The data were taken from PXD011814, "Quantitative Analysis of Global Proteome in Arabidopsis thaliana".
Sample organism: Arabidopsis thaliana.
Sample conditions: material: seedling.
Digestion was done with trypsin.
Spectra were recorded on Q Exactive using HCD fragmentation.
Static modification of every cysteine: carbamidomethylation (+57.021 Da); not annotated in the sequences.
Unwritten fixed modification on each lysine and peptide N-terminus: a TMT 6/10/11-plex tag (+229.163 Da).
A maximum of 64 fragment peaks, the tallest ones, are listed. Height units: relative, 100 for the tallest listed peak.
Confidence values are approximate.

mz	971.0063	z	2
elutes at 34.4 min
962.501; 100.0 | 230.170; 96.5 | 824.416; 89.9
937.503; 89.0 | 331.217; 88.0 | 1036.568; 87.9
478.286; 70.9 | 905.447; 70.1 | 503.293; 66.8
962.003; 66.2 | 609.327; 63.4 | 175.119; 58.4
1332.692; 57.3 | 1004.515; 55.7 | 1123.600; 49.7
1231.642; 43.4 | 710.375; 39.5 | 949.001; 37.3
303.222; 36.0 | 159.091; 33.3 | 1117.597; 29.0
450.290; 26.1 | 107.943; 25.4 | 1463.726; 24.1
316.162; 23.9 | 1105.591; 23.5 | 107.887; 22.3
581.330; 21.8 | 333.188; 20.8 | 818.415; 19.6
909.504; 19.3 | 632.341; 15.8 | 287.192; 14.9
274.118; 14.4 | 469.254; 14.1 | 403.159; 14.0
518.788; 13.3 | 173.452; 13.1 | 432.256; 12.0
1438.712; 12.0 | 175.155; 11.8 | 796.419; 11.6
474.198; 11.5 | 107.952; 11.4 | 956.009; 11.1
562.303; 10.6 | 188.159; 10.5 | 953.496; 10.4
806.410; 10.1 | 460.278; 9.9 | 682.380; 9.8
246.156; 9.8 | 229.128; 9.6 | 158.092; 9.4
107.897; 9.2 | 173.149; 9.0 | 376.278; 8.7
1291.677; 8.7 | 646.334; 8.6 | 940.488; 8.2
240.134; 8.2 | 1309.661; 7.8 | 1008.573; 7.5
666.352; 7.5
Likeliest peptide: TFMTNLVSWEAVSAR
Confidence in the match: 99%
Modifications: only the fixed ones; Chemical formula: C84[13C]4H138N21[15N]O25S; Calculated mass: 1940.0029 Da; Error: -2.5 ppm; Backbone bonds with an ion: 14 of 14; From protein: Superoxide dismutase [Fe] 1, chloroplastic (FSD1, P21276); Position in protein: 189-203; Protein's organism: Arabidopsis thaliana; Order not shown by the fragments: none
Identified fragments:
* 158.092 = y1-NH3
* 159.091 = Imm-W
* 175.119 = y1
* 229.128 = y2-NH3
* 230.170 = whole tag
* 246.156 = y2
* 274.118 = internal SW
* 303.222 = a1
* 316.162 = y3-NH3
* 331.217 = b1
* 333.188 = y3
* 403.159 = internal SWE
* 432.256 = y4
* 450.290 = a2
* 460.278 = b2-H2O
* 474.198 = internal SWEA
* 478.286 = b2
* 503.293 = y5
* 581.330 = a3
* 609.327 = b3
* 632.341 = y6
* 682.380 = a4
* 710.375 = b4
* 796.419 = a5
* 806.410 = b5-H2O
* 818.415 = y7
* 824.416 = b5
* 905.447 = y8
* 909.504 = a6
* 937.503 = b6
* 962.003 = parent-H2O++
* 962.501 = parent-NH3++
* 1004.515 = y9
* 1008.573 = a7
* 1036.568 = b7
* 1105.591 = b8-H2O
* 1117.597 = y10
* 1123.600 = b8
* 1231.642 = y11
* 1291.677 = b9-H2O
* 1332.692 = y12
* 1438.712 = b10
* 1463.726 = y13